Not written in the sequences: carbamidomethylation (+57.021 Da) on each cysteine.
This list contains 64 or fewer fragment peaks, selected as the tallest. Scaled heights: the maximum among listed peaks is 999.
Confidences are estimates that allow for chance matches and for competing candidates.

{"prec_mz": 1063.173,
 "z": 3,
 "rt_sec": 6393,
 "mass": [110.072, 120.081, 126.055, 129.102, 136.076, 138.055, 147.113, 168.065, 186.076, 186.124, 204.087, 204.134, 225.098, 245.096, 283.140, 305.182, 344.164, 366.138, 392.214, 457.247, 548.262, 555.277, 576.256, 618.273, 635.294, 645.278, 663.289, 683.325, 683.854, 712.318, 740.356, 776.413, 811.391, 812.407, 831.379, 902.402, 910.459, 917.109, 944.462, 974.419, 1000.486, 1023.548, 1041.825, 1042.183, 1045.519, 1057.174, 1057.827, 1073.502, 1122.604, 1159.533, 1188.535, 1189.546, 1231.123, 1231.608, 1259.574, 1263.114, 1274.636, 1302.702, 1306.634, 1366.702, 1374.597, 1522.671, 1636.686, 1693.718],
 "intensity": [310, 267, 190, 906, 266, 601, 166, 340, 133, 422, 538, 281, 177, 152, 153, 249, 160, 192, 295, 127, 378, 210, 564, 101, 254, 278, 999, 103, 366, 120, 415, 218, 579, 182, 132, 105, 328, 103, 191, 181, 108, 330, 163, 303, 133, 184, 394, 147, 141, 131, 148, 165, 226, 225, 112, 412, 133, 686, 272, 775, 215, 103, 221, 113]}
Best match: FGSFHSPALEDADFDGKPM(ox)VLVAGQYSTGK
Confidence in the match: very strong
Not ruled out: none
Mods: oxidation on M19; Calculated monoisotopic mass: 3186.4968 Da; Explained intensity: 74%; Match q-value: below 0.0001; Precursor neutral mass: 3186.497 Da
Assignments: 147.113 is y1, 204.134 is y2, 305.182 is y3, 392.214 is y4, 555.277 is y5, 740.356 is y7, 811.391 is y8, 910.459 is y9, 1023.548 is y10, 1122.604 is y11, 1366.702 is y13, 683.854 is y13²⁺, 776.413 is y15²⁺, 1000.486 is y19²⁺, 1263.114 is y24²⁺, 1306.634 is y25²⁺, 576.256 is b5, 663.289 is b6, 831.379 is b8, 944.462 is b9, 1073.502 is b10, 1188.535 is b11, 1259.574 is b12, 1374.597 is b13, 1636.686 is b15, 1693.718 is b16, 129.102 is y1-H2O, 186.124 is y2-H2O, 1302.702 is y13-CH4SO, 1274.636 is y25-CH4SO²⁺, 645.278 is b6-H2O, 902.402 is b17-H2O²⁺, 548.262 is a5, 635.294 is a6, 1057.174 is prec-H2O³⁺, 225.098 is internal-HS, 245.096 is internal-PM(ox), 344.164 is internal-PM(ox)V, 457.247 is internal-PM(ox)VL, 110.072 is imm. H, 120.081 is imm. F, 136.076 is imm. Y, 1189.546 is b11 iso1

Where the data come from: This one is from Mus musculus. Protease for the digest: trypsin.